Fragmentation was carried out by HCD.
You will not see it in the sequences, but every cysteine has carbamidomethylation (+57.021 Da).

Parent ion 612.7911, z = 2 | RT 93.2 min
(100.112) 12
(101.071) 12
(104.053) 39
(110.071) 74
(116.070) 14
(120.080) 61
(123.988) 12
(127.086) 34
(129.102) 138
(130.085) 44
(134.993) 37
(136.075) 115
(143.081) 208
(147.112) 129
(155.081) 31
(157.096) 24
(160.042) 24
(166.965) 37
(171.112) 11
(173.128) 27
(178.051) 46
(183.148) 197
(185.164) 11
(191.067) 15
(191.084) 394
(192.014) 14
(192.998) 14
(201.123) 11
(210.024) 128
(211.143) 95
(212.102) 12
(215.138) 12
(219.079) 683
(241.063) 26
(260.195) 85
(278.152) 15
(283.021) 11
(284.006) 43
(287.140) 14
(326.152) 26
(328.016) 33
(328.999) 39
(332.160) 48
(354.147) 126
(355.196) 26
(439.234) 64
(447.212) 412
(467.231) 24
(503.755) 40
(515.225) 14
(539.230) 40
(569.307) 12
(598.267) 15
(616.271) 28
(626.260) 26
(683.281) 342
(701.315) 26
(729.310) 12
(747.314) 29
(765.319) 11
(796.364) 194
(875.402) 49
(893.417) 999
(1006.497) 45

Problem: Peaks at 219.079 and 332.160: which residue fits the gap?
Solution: With a residue mass of 113.084, leucine or isoleucine (L/I) matches the gap of 113.081.

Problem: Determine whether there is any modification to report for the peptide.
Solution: Negative.

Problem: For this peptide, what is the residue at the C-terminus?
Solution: It is lysine (K).

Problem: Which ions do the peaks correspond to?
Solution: 147.112 is y1 +K; 278.152 is y2 +M; 539.230 is y4 +CT; 626.260 is y5 +S; 683.281 is y6 +G; 796.364 is y7 +L; 893.417 is y8 +P; 447.212 is y8 2+; 1006.497 is y9 +I; 503.755 is y9 2+; 219.079 is b2 +SM; 332.160 is b3 +I; 129.102 is y1-H2O; 130.085 is y1-NH3; 875.402 is y8-H2O; 191.084 is a2; 171.112 is internal LG; 183.148 is internal IP-CO; 211.143 is internal IP; 355.196 is internal PLGS; 515.225 is internal PLGSC; 616.271 is internal PLGSCT; 104.053 is imm M

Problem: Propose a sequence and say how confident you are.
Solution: SMIPLGSCTMK (high, 99%)

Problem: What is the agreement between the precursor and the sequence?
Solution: Theory gives m/z 612.7929; the error is then -2.9 ppm.

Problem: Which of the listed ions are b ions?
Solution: b2 and b3.